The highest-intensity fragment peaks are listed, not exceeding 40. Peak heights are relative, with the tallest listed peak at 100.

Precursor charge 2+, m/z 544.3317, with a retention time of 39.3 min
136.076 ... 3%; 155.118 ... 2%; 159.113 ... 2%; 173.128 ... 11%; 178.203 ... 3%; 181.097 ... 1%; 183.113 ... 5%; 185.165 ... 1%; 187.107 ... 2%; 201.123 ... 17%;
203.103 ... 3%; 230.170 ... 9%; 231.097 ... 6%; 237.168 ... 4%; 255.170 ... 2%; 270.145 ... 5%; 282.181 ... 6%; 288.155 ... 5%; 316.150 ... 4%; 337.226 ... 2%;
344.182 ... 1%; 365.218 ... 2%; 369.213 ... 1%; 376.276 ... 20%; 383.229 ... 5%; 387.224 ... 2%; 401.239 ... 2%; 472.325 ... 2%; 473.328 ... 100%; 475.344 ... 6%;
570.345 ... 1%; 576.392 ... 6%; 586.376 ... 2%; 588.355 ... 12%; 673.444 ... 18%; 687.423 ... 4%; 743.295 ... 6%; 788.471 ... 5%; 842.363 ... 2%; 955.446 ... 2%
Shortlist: {"LSVTVDPK(tmt)": "secure, 99%"}
Modified residues: a TMT 6/10/11-plex tag on K8
Formula: C46[13C]4H87N10[15N]O15
Theoretical neutral mass: 1086.6488 Da
Precursor error: +0.1 ppm
Explained intensity: 75%
Cleavages seen: 6 of 7
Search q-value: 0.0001
Protein match: Vigilin (Hdlbp, Q8VDJ3)
Position in protein: 1055-1062
Taxon: Mus musculus
Precursor neutral mass: 1086.649 Da
Order not shown by the fragments: L1-S2
Labelled peaks:
159.113  SV-CO internal
173.128  a2
183.113  b2-H2O
187.107  SV internal
201.123  b2
230.170  intact tag
270.145  SVT-H2O internal
282.181  b3-H2O
288.155  SVT internal
316.150  TVD internal
376.276  y1
383.229  b4-H2O
387.224  SVTV internal
401.239  b4
473.328  y2
570.345  y3-H2O
588.355  y3
687.423  y4
788.471  y5

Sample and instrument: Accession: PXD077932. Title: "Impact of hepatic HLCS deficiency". Material from Mus musculus was analysed. Sample details: run type: fraction series; material: liver; genotype: Hlcs floxed; time: 24 h fasted; tmt mix: eGFP-injected control and iCre-injected Hlcs liver knockout; fraction: 17. Cleavage enzyme: trypsin. Spectra were recorded on Orbitrap Fusion Lumos using HCD fragmentation.